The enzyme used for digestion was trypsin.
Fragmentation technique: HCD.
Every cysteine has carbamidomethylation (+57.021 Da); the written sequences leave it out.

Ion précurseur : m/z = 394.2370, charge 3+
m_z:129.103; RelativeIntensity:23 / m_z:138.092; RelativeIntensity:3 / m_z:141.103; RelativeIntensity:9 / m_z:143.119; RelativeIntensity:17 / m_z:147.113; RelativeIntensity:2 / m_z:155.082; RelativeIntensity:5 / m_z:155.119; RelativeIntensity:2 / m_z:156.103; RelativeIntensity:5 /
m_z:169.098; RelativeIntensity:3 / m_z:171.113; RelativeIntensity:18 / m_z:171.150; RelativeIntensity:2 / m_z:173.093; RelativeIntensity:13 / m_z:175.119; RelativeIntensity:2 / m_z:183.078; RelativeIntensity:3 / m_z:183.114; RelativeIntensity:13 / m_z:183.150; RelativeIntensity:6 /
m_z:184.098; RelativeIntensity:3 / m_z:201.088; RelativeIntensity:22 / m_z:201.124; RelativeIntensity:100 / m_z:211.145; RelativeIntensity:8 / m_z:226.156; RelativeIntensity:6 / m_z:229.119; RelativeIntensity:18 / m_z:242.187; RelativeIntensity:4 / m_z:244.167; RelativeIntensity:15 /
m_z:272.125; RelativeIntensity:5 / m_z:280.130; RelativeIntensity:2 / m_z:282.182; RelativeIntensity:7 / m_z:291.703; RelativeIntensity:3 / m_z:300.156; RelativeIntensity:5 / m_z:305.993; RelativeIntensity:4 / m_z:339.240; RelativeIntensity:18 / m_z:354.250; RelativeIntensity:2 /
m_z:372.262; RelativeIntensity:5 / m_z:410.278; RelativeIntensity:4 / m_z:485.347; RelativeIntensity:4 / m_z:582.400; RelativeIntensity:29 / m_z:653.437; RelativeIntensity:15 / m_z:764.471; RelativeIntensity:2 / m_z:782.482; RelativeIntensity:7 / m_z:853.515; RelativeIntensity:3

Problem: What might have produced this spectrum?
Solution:
  DLVAQ(+0.98)APLKPK | 99%

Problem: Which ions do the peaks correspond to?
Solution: y1-H2O (129.103); int AP-CO (141.103); int VA-CO (143.119); y1 (147.113); int AP (169.098); int VA (171.113); int AQ(+0.98)-CO (173.093); int PL-CO (183.150); int AQ(+0.98) (201.088); a2 (201.124); int PL (211.145); y2-H2O (226.156); b2 (229.119); int LK (242.187); y2 (244.167); int AQ(+0.98)A (272.125); int APL (282.182); y5^2 (291.703); int VAQ(+0.98) (300.156); int PLK (339.240); y3-H2O (354.250); y3 (372.262); int APLK (410.278); y4 (485.347); y5 (582.400); y6 (653.437); y7 (782.482); y8 (853.515)

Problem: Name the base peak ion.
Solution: The peak at m/z 201.124 belongs to a2, i.e. the first 2 residues (DL), charge 1+, minus CO.

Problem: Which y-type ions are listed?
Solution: y1, y2, y3, y4, y5, y6, y7 and y8.